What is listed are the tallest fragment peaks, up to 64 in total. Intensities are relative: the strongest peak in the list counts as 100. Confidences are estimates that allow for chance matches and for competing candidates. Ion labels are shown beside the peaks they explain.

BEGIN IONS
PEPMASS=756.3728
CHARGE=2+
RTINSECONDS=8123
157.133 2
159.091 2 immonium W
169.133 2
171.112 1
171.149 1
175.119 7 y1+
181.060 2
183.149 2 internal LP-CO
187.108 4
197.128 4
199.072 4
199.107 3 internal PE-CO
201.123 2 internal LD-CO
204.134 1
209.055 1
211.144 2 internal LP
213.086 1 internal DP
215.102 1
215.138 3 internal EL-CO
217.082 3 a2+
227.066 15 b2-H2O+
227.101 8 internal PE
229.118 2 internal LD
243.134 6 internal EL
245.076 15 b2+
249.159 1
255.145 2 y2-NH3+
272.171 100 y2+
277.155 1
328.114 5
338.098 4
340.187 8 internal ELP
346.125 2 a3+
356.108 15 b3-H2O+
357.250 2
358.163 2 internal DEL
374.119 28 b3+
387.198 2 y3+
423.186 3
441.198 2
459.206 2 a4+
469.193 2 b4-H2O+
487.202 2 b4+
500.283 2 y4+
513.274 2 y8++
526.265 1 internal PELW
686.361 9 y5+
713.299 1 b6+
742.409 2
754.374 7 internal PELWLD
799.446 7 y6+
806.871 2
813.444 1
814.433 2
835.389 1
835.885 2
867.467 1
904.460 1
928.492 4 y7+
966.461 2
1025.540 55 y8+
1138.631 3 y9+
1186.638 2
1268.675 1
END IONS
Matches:
1. EDELPELWLDPR	99%
Elemental formula: C68H102N16O23 | Explained intensity: 85% | Cleavages seen: 10 of 11 | Protein match: Cytochrome oxidase d subunit I (cydA, O67370) | Protein positions: 314-325 | Measured neutral mass: 1510.731 Da | Residues the ladder does not order: E1-D2

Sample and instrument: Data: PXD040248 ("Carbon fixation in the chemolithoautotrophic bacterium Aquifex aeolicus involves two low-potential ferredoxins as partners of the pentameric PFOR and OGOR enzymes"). Source species: Aquifex aeolicus. Conditions of this sample: strain: VF5; material: cells; medium: SME mineral medium with thiosulfate under H2/CO2; time: late exponential phase; extract: total protein extract (5% SDS), S-Trap digestion. Protease for the digest: trypsin. Acquired on Q Exactive with HCD.